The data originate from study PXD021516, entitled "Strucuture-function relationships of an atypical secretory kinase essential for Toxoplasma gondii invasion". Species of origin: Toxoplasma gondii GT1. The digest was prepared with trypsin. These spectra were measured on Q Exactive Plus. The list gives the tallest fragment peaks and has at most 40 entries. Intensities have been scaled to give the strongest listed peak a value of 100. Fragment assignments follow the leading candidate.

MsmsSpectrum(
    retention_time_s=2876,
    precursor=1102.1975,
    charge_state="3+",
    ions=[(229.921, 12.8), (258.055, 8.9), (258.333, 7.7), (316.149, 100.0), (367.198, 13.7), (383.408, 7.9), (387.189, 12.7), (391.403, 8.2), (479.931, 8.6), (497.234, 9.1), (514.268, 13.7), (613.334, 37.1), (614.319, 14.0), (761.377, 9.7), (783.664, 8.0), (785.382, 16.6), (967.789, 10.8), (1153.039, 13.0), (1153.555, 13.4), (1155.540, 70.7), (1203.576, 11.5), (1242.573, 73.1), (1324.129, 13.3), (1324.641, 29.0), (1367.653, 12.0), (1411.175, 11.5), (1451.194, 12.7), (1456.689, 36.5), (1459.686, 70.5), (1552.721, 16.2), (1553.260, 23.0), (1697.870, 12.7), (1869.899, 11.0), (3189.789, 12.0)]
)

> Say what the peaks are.
y3 (367.198), y4 (514.268), y5 (613.334), y7 (785.382), y11 (1155.540), y12 (1242.573), y14 (1456.689), y16 (1697.870), y18 (1869.899), y21^2 (1153.039), y25^2 (1324.129), y26^2 (1367.653), y27^2 (1411.175), y28^2 (1459.686), y30^2 (1552.721), b3 (316.149), b4 (387.189), y4-NH3 (497.234), y28-NH3^2 (1451.194), y25^2 isotope (1324.641)

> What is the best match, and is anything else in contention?
TVDAPSSGSVVFQC[Carbamidomethyl]GDKLTISPSGEGDVFYGK (firm)

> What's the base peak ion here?
The peak at m/z 316.149 is the ion b3, which here means the first 3 residues (TVD), charge 1+.

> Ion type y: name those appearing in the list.
y3, y4, y5, y7, y11, y12, y14, y16, y18, y21, y25, y26, y27, y28 and y30.

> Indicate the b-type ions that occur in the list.
b3 and b4.

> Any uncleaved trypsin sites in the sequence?
n = 1; after K17.